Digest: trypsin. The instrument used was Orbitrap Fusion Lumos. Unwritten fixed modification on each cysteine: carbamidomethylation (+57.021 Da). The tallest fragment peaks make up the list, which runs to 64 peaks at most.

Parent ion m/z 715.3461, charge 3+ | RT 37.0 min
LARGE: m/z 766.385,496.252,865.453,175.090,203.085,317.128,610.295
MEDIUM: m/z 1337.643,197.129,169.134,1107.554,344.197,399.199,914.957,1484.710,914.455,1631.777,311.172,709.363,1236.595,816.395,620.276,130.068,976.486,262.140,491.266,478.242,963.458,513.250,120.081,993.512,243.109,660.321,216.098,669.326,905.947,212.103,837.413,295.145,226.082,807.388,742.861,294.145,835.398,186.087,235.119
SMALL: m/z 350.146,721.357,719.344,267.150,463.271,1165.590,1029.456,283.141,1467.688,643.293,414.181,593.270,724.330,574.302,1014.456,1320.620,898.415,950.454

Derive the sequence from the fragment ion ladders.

From precursor m/z 715.3461 and charge 3+, the neutral mass comes to 2143.016 Da.

The y series is read from the C-terminus and starts from water plus a proton (19.018):
y2 262.140: +243.122 = a gap that could be D + K, or R + S
y3 399.199: +137.059 = H
y4 496.252: +97.053 = P
y5 610.295: +114.043 = N
y6 709.363: +99.068 = V
y7 766.385: +57.022 = G
y8 865.453: +99.068 = V
y9 993.512: +128.059 = Q
y10 1107.554: +114.042 = N
y11 1236.595: +129.041 = E
y12 1337.643: +101.048 = T
y13 1484.710: +147.067 = F
y14 1631.777: +147.067 = F
Mass difference, last y ion to MH+: 512.25 = an unread stretch

b series (read from the N-terminus; start 1.007, a proton):
b2 203.085: +202.078 = a gap that could be A + M, or D + S, or T + T
b3 317.128: +114.043 = N
b4 414.181: +97.053 = P
b5 513.250: +99.069 = V
b6 660.321: +147.071 = F
b7 807.388: +147.067 = F

Sequence with mass gaps: [202.078]NPVFFTENQVGVNPH[243.122].

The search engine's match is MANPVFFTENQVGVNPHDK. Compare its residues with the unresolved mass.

Gap 202.078 -> MA (202.078)
Gap 243.122 -> DK (243.122)
Total: 2143.016 Da calculated, 2143.016 Da from the precursor.

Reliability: 0.99
Fragment assignments: 120.081 immonium F | 169.134 internal PV-CO | 175.090 a2 | 186.087 internal AN | 197.129 internal PV | 203.085 b2 | 212.103 internal NP | 235.119 internal PH | 243.109 internal NQ | 262.140 y2 | 267.150 internal FF-CO | 283.141 internal ANP | 295.145 internal FF | 311.172 internal NPV | 317.128 b3 | 344.197 internal PVF | 350.146 internal PHD | 399.199 y3 | 414.181 b4 | 478.242 y4-H2O | 491.266 internal PVFF | 496.252 y4 | 513.250 b5 | 593.270 y5-NH3 | 610.295 y5 | 643.293 b6-NH3 | 660.321 b6 | 669.326 y12++ | 709.363 y6 | 721.357 internal PVFFTE | 742.861 y13++ | 766.385 y7 | 807.388 b7 | 816.395 y14++ | 865.453 y8 | 905.947 y16-NH3++ | 914.455 y16++ | 914.957 y16++ isotope | 976.486 y9-NH3 | 993.512 y9 | 1107.554 y10 | 1236.595 y11 | 1320.620 y12-NH3 | 1337.643 y12 | 1467.688 y13-NH3 | 1484.710 y13 | 1631.777 y14